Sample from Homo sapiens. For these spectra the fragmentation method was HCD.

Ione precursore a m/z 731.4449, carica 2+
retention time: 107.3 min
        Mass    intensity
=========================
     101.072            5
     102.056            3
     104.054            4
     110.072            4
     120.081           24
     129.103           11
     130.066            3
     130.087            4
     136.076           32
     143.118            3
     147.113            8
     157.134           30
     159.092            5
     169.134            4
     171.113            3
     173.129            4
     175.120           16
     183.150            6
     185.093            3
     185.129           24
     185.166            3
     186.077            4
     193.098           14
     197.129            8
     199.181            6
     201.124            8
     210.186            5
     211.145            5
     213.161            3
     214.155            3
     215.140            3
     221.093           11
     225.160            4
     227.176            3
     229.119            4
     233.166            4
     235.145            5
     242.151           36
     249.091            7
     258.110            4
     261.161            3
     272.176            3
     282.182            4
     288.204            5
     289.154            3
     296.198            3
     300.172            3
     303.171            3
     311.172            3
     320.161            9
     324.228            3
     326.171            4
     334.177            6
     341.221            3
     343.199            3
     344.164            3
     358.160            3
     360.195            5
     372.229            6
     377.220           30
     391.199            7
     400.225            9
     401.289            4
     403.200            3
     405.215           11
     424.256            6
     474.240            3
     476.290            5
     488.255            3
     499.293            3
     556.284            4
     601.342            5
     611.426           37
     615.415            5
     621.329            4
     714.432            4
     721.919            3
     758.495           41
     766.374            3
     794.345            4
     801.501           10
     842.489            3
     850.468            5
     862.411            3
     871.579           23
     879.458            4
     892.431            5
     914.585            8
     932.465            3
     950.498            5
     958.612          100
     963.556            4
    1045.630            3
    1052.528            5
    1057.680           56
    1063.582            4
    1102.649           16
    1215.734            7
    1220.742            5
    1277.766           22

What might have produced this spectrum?
ALGYVSLFPLLLR
Estimated confidence: 99%

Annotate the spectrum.
m/z 120.081: immonium F
m/z 136.076: immonium Y
m/z 143.118: internal LG-CO
m/z 157.134: a2+
m/z 171.113: internal LG
m/z 173.129: internal SL-CO
m/z 175.120: y1+
m/z 183.150: internal PL-CO
m/z 185.129: b2+
m/z 193.098: internal GY-CO
m/z 199.181: internal LL-CO
m/z 201.124: internal SL
m/z 211.145: internal PL
m/z 214.155: a3+
m/z 221.093: internal GY
m/z 227.176: internal LL
m/z 233.166: internal LF-CO
m/z 242.151: b3+
m/z 261.161: internal LF
m/z 288.204: y2+
m/z 320.161: internal GYV
m/z 324.228: internal PLL
m/z 334.177: internal LGY
m/z 377.220: a4+
m/z 401.289: y3+
m/z 405.215: b4+
m/z 611.426: y5+
m/z 758.495: y6+
m/z 871.579: y7+
m/z 958.612: y8+
m/z 1057.680: y9+
m/z 1220.742: y10+
m/z 1277.766: y11+

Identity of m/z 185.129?
The identity of the m/z 185.129 peak is b2+: the first 2 residues (AL), charge 1+.